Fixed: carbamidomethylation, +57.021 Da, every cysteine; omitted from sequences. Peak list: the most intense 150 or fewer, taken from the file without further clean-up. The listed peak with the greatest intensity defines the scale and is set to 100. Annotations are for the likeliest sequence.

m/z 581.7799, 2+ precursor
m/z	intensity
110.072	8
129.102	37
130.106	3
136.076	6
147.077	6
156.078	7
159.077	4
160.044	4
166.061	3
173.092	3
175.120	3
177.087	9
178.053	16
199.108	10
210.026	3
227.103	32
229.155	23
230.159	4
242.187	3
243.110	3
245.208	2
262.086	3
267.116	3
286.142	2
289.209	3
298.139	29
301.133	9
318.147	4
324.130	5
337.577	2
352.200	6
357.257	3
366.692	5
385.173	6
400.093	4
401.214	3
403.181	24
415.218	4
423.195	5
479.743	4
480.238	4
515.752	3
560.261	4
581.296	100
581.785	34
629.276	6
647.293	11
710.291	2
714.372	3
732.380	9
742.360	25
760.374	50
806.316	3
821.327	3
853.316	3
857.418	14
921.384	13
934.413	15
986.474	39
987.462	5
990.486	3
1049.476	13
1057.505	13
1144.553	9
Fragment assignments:
mz,ion
177.087,y2
403.181,y4
324.130,b3
423.195,b4
560.261,b5
647.293,b6
760.374,b7
857.418,b8
986.474,b9
1057.505,b10
385.173,y4-H2O
479.743,y9-H2O²⁺
629.276,b6-H2O
742.360,b7-H2O
159.077,a2
732.380,a7
199.108,int PE-CO
227.103,int PE
298.139,int PEA
110.072,Imm-H
Leading candidate: GEHVHSLPEAS
Match confidence: confident
Modifications: none; Elemental formula: C49H75N15O18; Explained intensity: 44%; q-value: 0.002; Protein: OTU domain-containing protein 4 (OTUD4, Q01804); Observed mass: 1161.545 Da; Cleavage: one end was not made by the enzyme; Residues whose order the peaks leave open: G1-H3

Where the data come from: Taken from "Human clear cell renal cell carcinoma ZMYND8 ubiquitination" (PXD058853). Taxon: Homo sapiens. Digestion: trypsin. Spectra were acquired on LTQ Orbitrap Elite. These are deconvoluted peaks, so an ion of higher charge, the precursor included, can appear at its 1+ m/z.